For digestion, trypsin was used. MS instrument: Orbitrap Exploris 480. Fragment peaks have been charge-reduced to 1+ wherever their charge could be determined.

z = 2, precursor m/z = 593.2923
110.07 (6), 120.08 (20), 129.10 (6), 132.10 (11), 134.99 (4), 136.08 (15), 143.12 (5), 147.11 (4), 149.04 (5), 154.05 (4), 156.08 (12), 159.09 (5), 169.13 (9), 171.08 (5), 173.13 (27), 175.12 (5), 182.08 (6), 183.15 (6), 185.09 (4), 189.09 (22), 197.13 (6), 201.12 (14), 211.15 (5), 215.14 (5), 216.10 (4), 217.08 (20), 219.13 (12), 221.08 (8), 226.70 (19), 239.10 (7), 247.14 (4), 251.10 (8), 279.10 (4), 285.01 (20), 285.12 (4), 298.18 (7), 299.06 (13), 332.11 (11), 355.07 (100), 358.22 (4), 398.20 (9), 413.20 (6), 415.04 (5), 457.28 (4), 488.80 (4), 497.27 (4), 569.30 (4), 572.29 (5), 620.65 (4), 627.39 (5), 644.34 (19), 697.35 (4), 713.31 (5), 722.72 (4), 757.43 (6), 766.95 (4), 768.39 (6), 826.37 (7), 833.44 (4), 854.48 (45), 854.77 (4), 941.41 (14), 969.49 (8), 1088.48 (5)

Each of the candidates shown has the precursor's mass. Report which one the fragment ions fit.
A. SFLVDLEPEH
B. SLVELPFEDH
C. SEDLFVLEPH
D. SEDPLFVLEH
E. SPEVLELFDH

Selected: D, SEDPLFVLEH.

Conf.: 0.99
Fragment annotation: 156.08 y1, 285.12 y2, 398.20 y3, 497.27 y4, 644.34 y5, 757.43 y6, 854.48 y7, 969.49 y8, 217.08 b2, 332.11 b3, 189.09 a2, 457.28 internal PLFV, 110.07 imm H, 120.08 imm F